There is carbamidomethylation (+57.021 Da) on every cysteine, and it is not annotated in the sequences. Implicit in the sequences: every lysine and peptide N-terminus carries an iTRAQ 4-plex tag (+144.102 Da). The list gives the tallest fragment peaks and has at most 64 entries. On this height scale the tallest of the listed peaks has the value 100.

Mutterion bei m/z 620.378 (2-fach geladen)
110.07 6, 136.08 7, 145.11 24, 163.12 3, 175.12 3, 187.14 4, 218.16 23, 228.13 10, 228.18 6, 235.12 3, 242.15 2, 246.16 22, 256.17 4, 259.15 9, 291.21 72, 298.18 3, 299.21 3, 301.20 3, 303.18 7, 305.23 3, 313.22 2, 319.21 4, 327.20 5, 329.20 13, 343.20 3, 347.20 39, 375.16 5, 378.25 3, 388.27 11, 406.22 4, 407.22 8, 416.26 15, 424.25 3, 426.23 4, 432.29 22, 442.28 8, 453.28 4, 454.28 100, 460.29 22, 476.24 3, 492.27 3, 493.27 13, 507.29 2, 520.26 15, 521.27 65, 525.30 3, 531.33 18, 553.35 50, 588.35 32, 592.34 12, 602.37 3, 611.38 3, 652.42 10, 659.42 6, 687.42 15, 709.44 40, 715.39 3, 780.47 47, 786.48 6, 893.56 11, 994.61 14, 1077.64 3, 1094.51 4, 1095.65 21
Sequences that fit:
* TTILNVYK (fair, 70%)
* TITLNVYK (speculative, 5%)
Two adjacent residues could be the other way round.
Precursor neutral mass: 1238.741 Da
Labelled peaks (top candidate):
mz,ion
454.28,y2
291.21,y1
553.35,y3
780.47,y5
347.20,b2
145.11,intact tag
218.16,a1
460.29,b3
432.29,a3
246.16,b1
687.42,b5
994.61,y7
329.20,b2-H2O
893.56,y6
228.13,internal LN
442.28,b3-H2O
136.08,imm. Y
786.48,b6
659.42,a5
327.20,internal LNV
319.21,a2
611.38,parent-H2O^2

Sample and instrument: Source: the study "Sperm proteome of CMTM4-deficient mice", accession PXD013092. Organism(s): Mus musculus. Experimental condition: material: sperm; itraq mix: Cmtm4 knockout and wild type. Digestion of the proteins employed trypsin. Spectrometer: Q Exactive.